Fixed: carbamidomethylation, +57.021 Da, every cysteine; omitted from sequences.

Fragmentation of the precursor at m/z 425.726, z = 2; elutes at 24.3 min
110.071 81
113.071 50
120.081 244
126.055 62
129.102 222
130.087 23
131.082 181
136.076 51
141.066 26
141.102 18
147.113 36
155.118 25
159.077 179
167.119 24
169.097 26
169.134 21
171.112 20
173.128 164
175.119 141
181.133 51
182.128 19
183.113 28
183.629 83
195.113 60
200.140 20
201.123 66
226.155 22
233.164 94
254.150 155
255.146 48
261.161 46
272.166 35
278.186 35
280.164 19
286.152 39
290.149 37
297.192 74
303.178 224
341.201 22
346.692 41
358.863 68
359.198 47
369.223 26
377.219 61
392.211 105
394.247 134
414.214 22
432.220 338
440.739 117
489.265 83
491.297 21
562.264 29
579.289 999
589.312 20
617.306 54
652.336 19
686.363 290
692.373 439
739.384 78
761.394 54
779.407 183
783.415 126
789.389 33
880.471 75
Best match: ASLFEQR, 99%
PTMs: none
Monoisotopic mass: 849.4345 Da
Matched intensity: 60%
Bond coverage: 6 of 6
Source protein: Myoferlin (Myof, Q69ZN7)
Specificity: one end was not made by the enzyme
Peak labels:
110.071 81 ?
113.071 50 ?
120.081 244 F immonium
126.055 62 ?
129.102 222 ?
130.087 23 ?
131.082 181 a2
136.076 51 ?
141.066 26 b2-H2O
141.102 18 ?
147.113 36 ?
155.118 25 ?
159.077 179 b2
167.119 24 ?
169.097 26 ?
169.134 21 ?
171.112 20 ?
173.128 164 int(SL-CO)
175.119 141 y1
181.133 51 ?
182.128 19 ?
183.113 28 int(SL-H2O)
183.629 83 ?
195.113 60 ?
200.140 20 ?
201.123 66 int(SL)
226.155 22 ?
233.164 94 int(LF-CO)
254.150 155 b3-H2O
255.146 48 ?
261.161 46 int(LF)
272.166 35 ?
278.186 35 ?
280.164 19 ?
286.152 39 y2-NH3
290.149 37 y4++
297.192 74 ?
303.178 224 y2
341.201 22 ?
346.692 41 y5++
358.863 68 ?
359.198 47 ?
369.223 26 ?
377.219 61 ?
392.211 105 ?
394.247 134 ?
414.214 22 y3-H2O
432.220 338 y3
440.739 117 ?
489.265 83 ?
491.297 21 ?
562.264 29 y4-NH3
579.289 999 y4
589.312 20 ?
617.306 54 ?
652.336 19 ?
686.363 290 ?
692.373 439 y5
739.384 78 ?
761.394 54 y6-H2O
779.407 183 y6
783.415 126 ?
789.389 33 ?
880.471 75 ?

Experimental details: The biological source of the sample is Mus musculus. Experimental condition: material: primary myoblasts; genotype: floxed control (Tnf flox); time: 2 days differentiation; extract: cytoplasmic protein fraction. Protein cleavage by trypsin. MS instrument: Orbitrap Exploris 480 | fragmentation: HCD.